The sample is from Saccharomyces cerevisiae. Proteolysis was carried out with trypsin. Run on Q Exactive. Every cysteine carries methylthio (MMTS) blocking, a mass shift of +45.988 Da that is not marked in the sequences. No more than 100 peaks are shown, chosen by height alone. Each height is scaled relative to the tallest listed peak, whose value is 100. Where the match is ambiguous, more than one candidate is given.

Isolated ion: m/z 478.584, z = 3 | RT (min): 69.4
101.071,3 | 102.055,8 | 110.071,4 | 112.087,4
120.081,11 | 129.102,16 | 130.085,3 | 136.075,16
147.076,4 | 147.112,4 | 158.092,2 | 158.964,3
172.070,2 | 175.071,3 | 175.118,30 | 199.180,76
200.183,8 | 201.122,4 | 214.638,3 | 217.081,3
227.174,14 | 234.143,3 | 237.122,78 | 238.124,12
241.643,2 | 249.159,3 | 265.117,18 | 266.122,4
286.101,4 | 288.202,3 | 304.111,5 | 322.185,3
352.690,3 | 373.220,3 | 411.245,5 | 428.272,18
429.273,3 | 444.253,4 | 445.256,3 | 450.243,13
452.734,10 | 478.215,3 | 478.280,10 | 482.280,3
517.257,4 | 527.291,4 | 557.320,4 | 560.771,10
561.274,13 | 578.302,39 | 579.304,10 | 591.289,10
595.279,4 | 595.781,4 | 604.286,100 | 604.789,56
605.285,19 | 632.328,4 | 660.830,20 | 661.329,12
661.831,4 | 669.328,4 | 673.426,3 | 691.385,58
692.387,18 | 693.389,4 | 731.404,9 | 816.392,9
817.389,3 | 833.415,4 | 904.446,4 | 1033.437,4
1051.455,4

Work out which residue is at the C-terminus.
Arginine (R).

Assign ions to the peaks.
175.12 -> y1+ +R; 428.27 -> y3+ +PR; 214.64 -> y3++; 557.32 -> y4+ +E; 833.42 -> y6+ +FE; 904.45 -> y7+ +A; 452.73 -> y7++; 517.26 -> y8++ +E; 560.77 -> y9++ +S; 604.29 -> y10++ +S; 660.83 -> y11++ +I; 227.17 -> b2+ +II; 158.09 -> y1-NH3+; 411.25 -> y3-NH3+; 669.33 -> y5-NH3+; 816.39 -> y6-NH3+; 595.28 -> y10-H2O++; 199.18 -> a2+; 147.08 -> internal-SS-CO; 175.07 -> internal-SS; 201.12 -> internal-IS; 217.08 -> internal-SE; 286.10 -> internal-SSE-H2O; 304.11 -> internal-SSE; 102.06 -> imm(E); 112.09 -> imm(R-NH3); 120.08 -> imm(F); 200.18 -> a2+ isotope; 429.27 -> y3+ isotope; 561.27 -> y9++ isotope; 595.78 -> y10-H2O++ isotope; 604.79 -> y10++ isotope; 605.29 -> y10++ 2nd isotope; 661.33 -> y11++ isotope; 661.83 -> y11++ 2nd isotope; 817.39 -> y6-NH3+ isotope

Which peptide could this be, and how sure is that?
IISSEAFEEPRR
Assignment confidence: confident

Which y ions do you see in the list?
y1, y3, y4, y6, y7, y8, y9, y10 and y11.